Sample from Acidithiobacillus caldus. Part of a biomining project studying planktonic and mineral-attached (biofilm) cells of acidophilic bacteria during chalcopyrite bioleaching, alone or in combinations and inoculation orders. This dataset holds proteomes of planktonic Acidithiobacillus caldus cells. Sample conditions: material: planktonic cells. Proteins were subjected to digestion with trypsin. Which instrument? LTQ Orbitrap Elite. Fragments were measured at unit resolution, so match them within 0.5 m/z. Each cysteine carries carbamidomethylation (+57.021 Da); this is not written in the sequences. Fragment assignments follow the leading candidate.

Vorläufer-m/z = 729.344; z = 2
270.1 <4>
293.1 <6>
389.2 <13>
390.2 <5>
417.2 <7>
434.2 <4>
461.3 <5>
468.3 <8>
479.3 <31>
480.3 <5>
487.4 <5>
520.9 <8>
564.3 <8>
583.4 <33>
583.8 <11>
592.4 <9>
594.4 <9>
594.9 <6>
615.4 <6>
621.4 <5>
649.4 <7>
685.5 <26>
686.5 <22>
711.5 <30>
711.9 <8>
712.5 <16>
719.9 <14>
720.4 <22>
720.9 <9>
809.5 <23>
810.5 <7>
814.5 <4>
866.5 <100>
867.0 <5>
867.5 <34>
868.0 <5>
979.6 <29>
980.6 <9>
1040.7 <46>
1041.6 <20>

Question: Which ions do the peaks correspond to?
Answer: y4 468.3, y5 583.4, y6 712.5, y7 809.5, y8 866.5, y9 979.6, b2 293.1, b3 479.3, b4 592.4, b5 649.4, b3-H2O 461.3, a4 564.3, a5 621.4, precursor-H2O^2 720.4, b3 13C 480.3, y7 13C 810.5, y9 13C 980.6

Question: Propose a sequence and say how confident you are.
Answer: {"YEWIGPEDVRGH": "99%"}

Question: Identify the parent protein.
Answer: Uncharacterized protein (BAE30_05795, A0A1E7YXJ1), residues 58 to 69.

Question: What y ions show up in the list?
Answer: y4, y5, y6, y7, y8 and y9.